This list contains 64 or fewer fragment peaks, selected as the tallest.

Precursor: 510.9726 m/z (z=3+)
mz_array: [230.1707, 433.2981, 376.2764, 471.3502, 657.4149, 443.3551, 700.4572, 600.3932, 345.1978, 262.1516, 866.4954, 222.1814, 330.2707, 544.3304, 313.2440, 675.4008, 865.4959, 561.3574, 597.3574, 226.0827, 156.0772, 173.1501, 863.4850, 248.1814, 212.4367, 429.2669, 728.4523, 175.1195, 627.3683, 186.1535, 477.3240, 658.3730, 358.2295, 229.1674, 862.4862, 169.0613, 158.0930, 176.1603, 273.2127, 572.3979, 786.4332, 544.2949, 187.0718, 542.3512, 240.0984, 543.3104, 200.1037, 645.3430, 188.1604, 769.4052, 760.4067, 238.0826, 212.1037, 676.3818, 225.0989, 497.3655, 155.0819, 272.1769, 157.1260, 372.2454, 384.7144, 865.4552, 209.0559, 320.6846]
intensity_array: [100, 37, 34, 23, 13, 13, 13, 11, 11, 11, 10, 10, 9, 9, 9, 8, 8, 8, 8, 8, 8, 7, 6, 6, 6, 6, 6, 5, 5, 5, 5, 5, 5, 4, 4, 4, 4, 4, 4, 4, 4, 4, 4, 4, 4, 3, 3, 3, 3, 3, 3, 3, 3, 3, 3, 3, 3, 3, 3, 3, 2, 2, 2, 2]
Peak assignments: y(1) +K(tmt) (376.2764); y(2) +G (433.2981); y(3) +Q (561.3574); y(4) +N (675.4008); b(2) +K(tmt)I (471.3502); b(3) +E (600.3932); b(4) +G (657.4149); b(5) +A (728.4523); y(3)-NH3 (544.3304); y(4)-NH3 (658.3730); y(5)-NH3 (786.4332); a(1) (330.2707); a(2) (443.3551); a(3) (572.3979); a(5) (700.4572); tag ion (230.1707)
Shortlist:
- K(tmt)IEGAQNQGK(tmt): 0.95
Modifications: a TMT 6/10/11-plex tag on K1 and a TMT 6/10/11-plex tag on K10
Calculated monoisotopic mass: 1529.8931 Da
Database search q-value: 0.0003
Protein: Ribosome-binding protein 1 (Rrbp1, Q99PL5)
Taxon: Mus musculus
Measured neutral mass: 1529.896 Da

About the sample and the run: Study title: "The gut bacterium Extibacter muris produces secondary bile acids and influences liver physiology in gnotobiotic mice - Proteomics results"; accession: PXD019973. The origin of the sample is Mus musculus. Experimental condition: material: liver. Proteolytic enzyme: trypsin. Instrument | Q Exactive HF.